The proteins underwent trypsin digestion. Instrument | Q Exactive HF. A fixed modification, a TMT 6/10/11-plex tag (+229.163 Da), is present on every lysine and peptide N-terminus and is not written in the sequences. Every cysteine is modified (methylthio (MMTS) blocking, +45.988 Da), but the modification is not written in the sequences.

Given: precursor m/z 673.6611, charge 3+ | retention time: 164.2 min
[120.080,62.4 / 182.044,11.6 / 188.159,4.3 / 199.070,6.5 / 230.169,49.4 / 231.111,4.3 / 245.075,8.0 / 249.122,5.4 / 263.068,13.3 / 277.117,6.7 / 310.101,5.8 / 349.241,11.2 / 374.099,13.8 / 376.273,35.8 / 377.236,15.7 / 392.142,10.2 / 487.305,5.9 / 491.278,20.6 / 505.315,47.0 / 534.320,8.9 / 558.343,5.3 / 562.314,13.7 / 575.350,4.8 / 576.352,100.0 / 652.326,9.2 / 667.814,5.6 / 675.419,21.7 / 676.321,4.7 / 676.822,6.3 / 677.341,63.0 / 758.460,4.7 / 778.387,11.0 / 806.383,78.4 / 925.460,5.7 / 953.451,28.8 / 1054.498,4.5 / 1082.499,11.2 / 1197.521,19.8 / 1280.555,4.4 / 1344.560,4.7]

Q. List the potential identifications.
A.
  FNADEFEDM[Oxidation]VAEK | 0.99

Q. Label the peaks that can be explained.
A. 120.080 -> imm F | 230.169 -> intact tag | 245.075 -> int(DE) | 249.122 -> int(EF-CO) | 263.068 -> int(DM[Oxidation]) | 277.117 -> int(EF) | 349.241 -> a1 | 376.273 -> y1 | 377.236 -> b1 | 392.142 -> int(DEF) | 487.305 -> y2-H2O | 491.278 -> b2 | 505.315 -> y2 | 534.320 -> a3 | 558.343 -> y3-H2O | 562.314 -> b3 | 576.352 -> y3 | 652.326 -> p-CH4SO(3+) | 675.419 -> y4 | 677.341 -> b4 | 758.460 -> y5-CH4SO | 778.387 -> a5 | 806.383 -> b5 | 925.460 -> a6 | 953.451 -> b6 | 1054.498 -> a7 | 1082.499 -> b7 | 1197.521 -> b8 | 1280.555 -> b9-CH4SO | 1344.560 -> b9

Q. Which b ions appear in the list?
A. b1, b2, b3, b4, b5, b6, b7, b8 and b9.

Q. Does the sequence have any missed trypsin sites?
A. None were missed.

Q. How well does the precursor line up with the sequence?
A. From the calculated m/z, 673.6642, an error of -4.6 ppm follows.

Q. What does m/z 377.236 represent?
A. Ion: b1. m/z: 377.236. Corresponds to the first residue (F), charge 1+.